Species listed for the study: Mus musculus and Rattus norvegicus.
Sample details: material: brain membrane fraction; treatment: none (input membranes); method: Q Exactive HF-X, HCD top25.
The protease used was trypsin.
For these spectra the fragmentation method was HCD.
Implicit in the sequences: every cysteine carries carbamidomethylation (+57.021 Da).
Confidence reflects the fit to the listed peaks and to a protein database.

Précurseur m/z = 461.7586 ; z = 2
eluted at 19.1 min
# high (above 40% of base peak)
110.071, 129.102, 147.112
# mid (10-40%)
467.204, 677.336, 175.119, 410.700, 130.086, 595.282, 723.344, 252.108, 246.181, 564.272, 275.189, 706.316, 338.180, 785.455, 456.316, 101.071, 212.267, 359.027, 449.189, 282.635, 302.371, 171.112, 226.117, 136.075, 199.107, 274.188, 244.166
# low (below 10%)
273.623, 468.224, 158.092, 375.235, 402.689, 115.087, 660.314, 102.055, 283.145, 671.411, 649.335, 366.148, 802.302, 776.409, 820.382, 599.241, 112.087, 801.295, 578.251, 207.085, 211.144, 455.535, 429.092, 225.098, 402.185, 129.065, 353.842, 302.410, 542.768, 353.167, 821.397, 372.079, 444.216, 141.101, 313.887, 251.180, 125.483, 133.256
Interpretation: HNNTPLVK
Probability correct: 99%
Runners-up: none found
Elemental formula: C40H67N13O12 | Calculated monoisotopic mass: 921.5032 Da | Mass error: -0.6 ppm | Bond coverage: 7 of 7 | Measured neutral mass: 921.503 Da | Residues the ladder does not order: none
Marked peaks: 110.071 = immonium H | 129.102 = y1-H2O | 147.112 = y1 | 467.204 = b4 | 677.336 = b6 | 130.086 = y1-NH3 | 252.108 = b2 | 246.181 = y2 | 785.455 = y7 | 456.316 = y4 | 449.189 = b4-H2O | 282.635 = b5^2+ | 171.112 = internal TP-CO | 199.107 = internal TP | 273.623 = b5-H2O^2+ | 660.314 = b6-NH3 | 671.411 = y6 | 649.335 = a6 | 366.148 = b3 | 776.409 = b7 | 211.144 = internal PL | 225.098 = b4-H2O^2+